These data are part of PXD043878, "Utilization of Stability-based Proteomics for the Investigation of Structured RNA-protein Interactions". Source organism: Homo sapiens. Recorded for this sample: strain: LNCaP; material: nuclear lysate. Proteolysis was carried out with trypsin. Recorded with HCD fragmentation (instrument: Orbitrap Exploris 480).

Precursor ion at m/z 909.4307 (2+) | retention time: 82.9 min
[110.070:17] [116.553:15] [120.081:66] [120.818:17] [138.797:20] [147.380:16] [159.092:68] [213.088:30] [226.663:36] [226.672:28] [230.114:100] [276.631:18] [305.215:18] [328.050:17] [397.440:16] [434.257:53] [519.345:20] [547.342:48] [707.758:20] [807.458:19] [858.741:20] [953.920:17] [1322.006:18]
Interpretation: [TMTpro]-ELPYFEGDFWPN (0.75); something unlisted (0.25)
Labelled peaks: 230.114 y2, 159.092 imm W, 120.081 imm F, 434.257 b1, 547.342 b2, 213.088 y2-NH3, 519.345 a2, 807.458 b4, 305.215 whole tag